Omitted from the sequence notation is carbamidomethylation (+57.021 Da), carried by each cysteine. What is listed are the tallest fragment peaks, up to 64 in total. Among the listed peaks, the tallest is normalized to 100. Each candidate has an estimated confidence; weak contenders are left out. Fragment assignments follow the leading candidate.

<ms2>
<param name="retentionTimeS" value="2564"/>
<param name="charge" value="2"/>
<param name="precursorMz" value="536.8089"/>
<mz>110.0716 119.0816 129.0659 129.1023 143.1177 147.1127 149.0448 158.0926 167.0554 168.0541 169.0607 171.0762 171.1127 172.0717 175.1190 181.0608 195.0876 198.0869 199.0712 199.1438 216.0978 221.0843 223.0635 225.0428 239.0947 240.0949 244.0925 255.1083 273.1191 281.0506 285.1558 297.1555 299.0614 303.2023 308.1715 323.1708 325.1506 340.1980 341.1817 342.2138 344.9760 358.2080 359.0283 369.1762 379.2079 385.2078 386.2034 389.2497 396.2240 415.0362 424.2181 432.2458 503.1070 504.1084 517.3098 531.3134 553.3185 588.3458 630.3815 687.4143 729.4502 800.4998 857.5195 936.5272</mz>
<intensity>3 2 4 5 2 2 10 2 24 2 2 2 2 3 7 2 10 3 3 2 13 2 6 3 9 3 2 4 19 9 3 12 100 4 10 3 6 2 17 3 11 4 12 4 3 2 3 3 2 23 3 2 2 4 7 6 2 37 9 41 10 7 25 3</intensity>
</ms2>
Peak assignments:
| m/z | ion |
|---|---|
| 158.0926 | y1-NH3 |
| 175.1190 | y1 |
| 198.0869 | b2-H2O |
| 199.0712 | b2-NH3 |
| 216.0978 | b2 |
| 255.1083 | b3-H2O |
| 273.1191 | b3 |
| 285.1558 | internal-NGL |
| 358.2080 | a4 |
| 369.1762 | b4-NH3 |
| 386.2034 | b4 |
| 389.2497 | y3 |
| 517.3098 | y4 |
| 588.3458 | y5 |
| 687.4143 | y6 |
| 800.4998 | y7 |
| 857.5195 | y8 |
Sequences that fit: {"TNGLVAQTLR": 0.99}
Modified residues: none
Formula: C45H81N15O15
Calculated monoisotopic mass: 1071.6037 Da
Error: -0.4 ppm
Share of listed intensity explained: 34%
Measured neutral mass: 1071.603 Da
Order not shown by the fragments: T1-N2, T8-L9

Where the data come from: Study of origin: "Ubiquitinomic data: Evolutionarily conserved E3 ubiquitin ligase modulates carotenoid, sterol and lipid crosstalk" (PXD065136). The sample was prepared from Phaffia rhodozyma. Conditions of this sample: strain: CBS 6938; material: cells; time: 12 h culture; extract: K-ε-GG ubiquitin remnant peptide enrichment. The peptides result from digestion with trypsin. Run on Q Exactive HF-X, fragmented with HCD.